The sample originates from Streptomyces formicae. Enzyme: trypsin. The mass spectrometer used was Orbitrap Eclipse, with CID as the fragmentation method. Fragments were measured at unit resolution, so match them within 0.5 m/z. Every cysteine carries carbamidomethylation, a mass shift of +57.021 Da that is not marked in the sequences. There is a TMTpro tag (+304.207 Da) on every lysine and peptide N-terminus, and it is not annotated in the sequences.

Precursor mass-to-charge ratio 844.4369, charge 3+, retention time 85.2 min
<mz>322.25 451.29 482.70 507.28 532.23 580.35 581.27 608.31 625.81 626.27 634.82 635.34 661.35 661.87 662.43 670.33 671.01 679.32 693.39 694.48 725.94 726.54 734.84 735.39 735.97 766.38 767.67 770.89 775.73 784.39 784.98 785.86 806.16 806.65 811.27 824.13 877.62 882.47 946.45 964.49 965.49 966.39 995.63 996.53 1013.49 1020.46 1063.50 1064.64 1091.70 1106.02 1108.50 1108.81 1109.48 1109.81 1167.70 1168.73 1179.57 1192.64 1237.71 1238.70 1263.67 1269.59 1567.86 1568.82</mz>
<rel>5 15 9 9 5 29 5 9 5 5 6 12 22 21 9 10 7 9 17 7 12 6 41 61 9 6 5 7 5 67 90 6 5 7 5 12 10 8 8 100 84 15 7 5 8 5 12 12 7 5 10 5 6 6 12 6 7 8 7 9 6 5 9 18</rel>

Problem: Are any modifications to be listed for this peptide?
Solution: No, none.

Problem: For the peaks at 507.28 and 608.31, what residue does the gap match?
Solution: The interval measures 101.03 and matches threonine (T), residue mass 101.05.

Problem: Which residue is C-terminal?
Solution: Arginine (R)

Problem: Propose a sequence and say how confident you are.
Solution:
#1 LLDSTGEFTAEVPTSATGQFR | high

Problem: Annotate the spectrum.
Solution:
- y2, 322.25
- y9^2, 482.70
- y4, 507.28
- y10^2, 532.23
- y5, 608.31
- y6-H2O or b10-H2O^2, 661.35
- b10^2, 670.33
- y6, 679.32
- b11-H2O^2, 725.94
- b11^2, 734.84
- y7, 766.38
- b12^2, 784.39
- b13-H2O^2, 824.13
- y9-H2O, 946.45
- y9, 964.49
- b17^2, 1013.49
- b7, 1020.46
- y10, 1063.50
- b8, 1167.70
- b8 13C, 1168.73
- y11, 1192.64
- y12, 1263.67
- b12, 1567.86

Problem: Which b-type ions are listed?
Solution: b7, b8, b10, b11, b12 and b17.

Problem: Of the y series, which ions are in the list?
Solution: y2, y4, y5, y6, y7, y9, y10, y11 and y12.

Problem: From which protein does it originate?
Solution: DUF1416 domain-containing protein (J4032_34905, A0ABY3WTP0), residues 38 to 58; the same sequence is also encoded elsewhere (other genes: 1).

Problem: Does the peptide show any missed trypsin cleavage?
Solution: No missed sites.